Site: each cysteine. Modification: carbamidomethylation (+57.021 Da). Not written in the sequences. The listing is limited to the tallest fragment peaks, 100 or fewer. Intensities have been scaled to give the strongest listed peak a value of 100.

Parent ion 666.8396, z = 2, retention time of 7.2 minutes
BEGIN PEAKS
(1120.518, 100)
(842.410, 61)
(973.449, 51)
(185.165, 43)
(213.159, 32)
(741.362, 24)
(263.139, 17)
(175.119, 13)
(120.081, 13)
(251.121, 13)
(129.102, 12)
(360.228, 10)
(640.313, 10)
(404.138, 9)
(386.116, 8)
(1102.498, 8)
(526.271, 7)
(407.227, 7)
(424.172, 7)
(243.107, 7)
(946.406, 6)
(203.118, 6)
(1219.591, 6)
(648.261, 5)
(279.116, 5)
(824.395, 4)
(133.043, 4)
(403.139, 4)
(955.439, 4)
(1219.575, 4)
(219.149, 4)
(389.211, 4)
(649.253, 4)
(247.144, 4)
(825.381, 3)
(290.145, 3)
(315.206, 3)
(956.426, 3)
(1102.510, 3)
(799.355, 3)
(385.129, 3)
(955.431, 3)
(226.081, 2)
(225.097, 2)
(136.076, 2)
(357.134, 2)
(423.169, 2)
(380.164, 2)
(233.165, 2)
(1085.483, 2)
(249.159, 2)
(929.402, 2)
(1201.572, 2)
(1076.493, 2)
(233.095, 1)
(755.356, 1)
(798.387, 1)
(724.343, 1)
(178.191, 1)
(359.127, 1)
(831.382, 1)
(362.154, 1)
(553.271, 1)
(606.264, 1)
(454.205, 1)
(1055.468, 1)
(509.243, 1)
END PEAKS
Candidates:
1) IVFMTTNHVDR, probability 99%
Elemental formula: C58H93N17O17S; Mass error: -0.7 ppm; Matched intensity: 74%; Order not shown by the fragments: none
Fragment ions: 120.081 -> F immonium, 175.119 -> y1, 185.165 -> a2, 213.159 -> b2, 219.149 -> int. VF-CO, 233.095 -> int. MT, 247.144 -> int. VF, 251.121 -> int. FM-CO, 279.116 -> int. FM, 290.145 -> y2, 360.228 -> b3, 362.154 -> int. FMT-H2O, 380.164 -> int. FMT, 389.211 -> y3, 454.205 -> int. TTNH, 509.243 -> y4-NH3, 526.271 -> y4, 640.313 -> y5, 724.343 -> y6-NH3, 741.362 -> y6, 824.395 -> y7-H2O, 825.381 -> y7-NH3, 842.410 -> y7, 955.439 -> y8-H2O, 956.426 -> y8-NH3, 973.449 -> y8, 1102.510 -> y9-H2O, 1120.518 -> y9, 1201.572 -> y10-H2O, 1219.591 -> y10

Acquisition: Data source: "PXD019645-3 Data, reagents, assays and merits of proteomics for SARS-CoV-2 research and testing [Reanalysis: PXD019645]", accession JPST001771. The proteins had been digested by trypsin. Instrument | Orbitrap Fusion Lumos.